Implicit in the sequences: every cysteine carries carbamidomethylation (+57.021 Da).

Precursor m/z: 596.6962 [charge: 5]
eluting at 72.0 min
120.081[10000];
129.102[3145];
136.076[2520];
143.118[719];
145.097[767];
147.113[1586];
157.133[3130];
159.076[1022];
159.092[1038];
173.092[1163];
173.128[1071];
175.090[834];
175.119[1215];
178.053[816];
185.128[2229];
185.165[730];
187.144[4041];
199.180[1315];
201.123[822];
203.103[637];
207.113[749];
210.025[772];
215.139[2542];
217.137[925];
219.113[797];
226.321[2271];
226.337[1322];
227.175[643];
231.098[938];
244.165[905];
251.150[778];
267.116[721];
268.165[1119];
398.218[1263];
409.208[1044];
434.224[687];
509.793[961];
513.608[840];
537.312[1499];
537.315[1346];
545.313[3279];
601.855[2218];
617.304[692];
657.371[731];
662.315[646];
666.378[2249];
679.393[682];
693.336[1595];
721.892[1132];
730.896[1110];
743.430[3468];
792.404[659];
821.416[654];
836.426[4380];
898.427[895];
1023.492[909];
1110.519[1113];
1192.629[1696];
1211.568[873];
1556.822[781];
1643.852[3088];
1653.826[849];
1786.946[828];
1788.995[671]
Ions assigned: y1 +K (147.113), y3 +FD (409.208), y5 +FH (693.336), y6 +V (792.404), y9 +GSS (1023.492), y10 +S (1110.519), y11 +T (1211.568), b2 +LA (185.128), y1-H2O (129.102), b3-H2O (268.165), a2 (157.133), imm. F (120.081)
Top hit: LATLMATEEGKPHFELTSGSSVFHFDK (probable, 90%)
Modified residues: none; Monoisotopic mass: 2978.4484 Da; Precursor error: -1.3 ppm; Intensity explained: 29%; Bond coverage: 8 of 26; Protein: Histone-lysine N-methyltransferase SETD7 (Setd7, A0A8I6A0F7); Protein positions: 170-196; Organism: Rattus norvegicus; Neutral mass: 2978.445 Da

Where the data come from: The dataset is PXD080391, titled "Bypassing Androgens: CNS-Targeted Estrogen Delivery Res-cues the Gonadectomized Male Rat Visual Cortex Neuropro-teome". In terms of species, the sample is from Rattus norvegicus. Conditions of this sample: strain: Brown Norway; material: visual cortex. enzyme=trypsin. MS instrument: Orbitrap Exploris 480.